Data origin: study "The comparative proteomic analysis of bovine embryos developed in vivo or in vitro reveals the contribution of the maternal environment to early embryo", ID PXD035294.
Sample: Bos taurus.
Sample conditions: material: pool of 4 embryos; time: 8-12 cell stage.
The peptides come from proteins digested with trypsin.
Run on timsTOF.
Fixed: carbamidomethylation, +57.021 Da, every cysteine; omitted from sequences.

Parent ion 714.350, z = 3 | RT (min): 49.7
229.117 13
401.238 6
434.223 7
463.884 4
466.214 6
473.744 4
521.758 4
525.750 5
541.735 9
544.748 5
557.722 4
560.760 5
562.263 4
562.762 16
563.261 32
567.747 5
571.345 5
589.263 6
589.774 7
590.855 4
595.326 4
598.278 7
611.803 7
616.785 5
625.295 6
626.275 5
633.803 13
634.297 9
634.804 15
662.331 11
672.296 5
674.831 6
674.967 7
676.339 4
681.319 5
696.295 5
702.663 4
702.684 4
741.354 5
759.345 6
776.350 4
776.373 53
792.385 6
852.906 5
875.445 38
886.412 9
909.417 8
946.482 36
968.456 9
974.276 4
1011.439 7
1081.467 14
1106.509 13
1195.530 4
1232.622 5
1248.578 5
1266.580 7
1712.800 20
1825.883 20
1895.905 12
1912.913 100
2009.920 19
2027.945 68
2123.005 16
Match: IDSIEDHVNTAAVNVEEGTK
Certainty: high
PTMs: none
Backbone bonds with an ion: 13 of 19
Source protein: Syntaxin-17 (STX17, Q5E9Y2)
Organism: Bos taurus
Assigned peaks: 229.117 b2; 434.223 y4; 473.744 y9++; 562.762 b10++; 563.261 y5; 589.774 b11-NH3++; 598.278 b11++; 625.295 b12-NH3++; 633.803 b12++; 662.331 y6; 759.345 y7-NH3; 776.373 y7; 792.385 y15++; 875.445 y8; 909.417 b8; 946.482 y9; 1106.509 b10-H2O; 1232.622 y12; 1248.578 b12-H2O; 1266.580 b12; 1712.800 y16; 1825.883 y17; 1895.905 y18-NH3; 1912.913 y18; 2009.920 y19-H2O; 2027.945 y19